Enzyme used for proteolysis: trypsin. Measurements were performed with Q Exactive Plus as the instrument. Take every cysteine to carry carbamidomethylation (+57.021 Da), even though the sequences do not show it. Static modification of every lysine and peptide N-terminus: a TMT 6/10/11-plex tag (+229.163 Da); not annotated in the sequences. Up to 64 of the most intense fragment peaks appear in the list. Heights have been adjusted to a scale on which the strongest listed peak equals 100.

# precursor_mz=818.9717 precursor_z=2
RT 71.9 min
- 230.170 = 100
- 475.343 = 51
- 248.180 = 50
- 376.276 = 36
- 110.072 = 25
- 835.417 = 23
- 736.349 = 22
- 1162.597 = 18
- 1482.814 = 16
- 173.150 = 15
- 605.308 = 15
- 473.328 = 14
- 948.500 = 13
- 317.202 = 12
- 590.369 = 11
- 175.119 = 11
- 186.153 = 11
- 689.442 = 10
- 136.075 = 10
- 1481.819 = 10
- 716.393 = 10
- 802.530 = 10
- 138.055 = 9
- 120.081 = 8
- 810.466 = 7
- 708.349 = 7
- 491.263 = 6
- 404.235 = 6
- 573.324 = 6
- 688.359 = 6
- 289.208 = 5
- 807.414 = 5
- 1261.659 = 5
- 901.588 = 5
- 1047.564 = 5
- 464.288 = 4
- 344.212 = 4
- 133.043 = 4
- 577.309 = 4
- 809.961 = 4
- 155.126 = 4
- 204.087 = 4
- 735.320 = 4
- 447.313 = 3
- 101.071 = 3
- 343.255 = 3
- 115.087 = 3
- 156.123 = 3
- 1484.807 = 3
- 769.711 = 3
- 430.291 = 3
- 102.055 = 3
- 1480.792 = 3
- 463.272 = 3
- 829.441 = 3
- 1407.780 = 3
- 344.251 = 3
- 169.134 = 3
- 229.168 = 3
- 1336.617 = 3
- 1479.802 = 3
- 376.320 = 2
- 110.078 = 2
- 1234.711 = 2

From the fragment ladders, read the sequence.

The precursor's neutral mass is 1635.929 Da, given m/z 818.9717 and charge 2+.

y series (read from the C-terminus; start 19.018, water plus a proton):
y1 376.276: +357.258 = K(+229.16)
y2 475.343: +99.067 = V
y3 590.369: +115.026 = D
y4 689.442: +99.073 = V
y5 802.530: +113.088 = L/I
y6 901.588: +99.058 = V
From the last y ion to the intact peptide (MH+): 735.35 = a gap (residues unknown)

b series, N-terminal residue first, counted from a proton (1.007):
b1 317.202: +316.195 = S with the terminal +229.16
b2 404.235: +87.033 = S
b3 491.263: +87.028 = S
b4 605.308: +114.045 = N
b5 736.349: +131.041 = M
b6 835.417: +99.068 = V
b7 948.500: +113.083 = L/I
b8 1047.564: +99.064 = V
b9 1162.597: +115.033 = D
b10 1261.659: +99.062 = V
Spacing between the final b ion and MH+ minus water: 357.27 = K(+229.16)

We match the spectrum to SSSNMVIVDVK, calculated mass 1635.927 Da. The mass differences alone cannot distinguish L from I.

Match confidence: high
Fragment annotation:
| m/z | ion |
|---|---|
| 230.170 | tag ion |
| 475.343 | y2 |
| 376.276 | y1 |
| 835.417 | b6 |
| 736.349 | b5 |
| 1162.597 | b9 |
| 605.308 | b4 |
| 948.500 | b7 |
| 317.202 | b1 |
| 590.369 | y3 |
| 689.442 | y4 |
| 802.530 | y5 |
| 810.466 | parent-NH3++ |
| 708.349 | a5 |
| 491.263 | b3 |
| 404.235 | b2 |
| 289.208 | a1 |
| 1261.659 | b10 |
| 901.588 | y6 |
| 1047.564 | b8 |
| 577.309 | a4 |
| 809.961 | parent-H2O++ |
| 463.272 | a3 |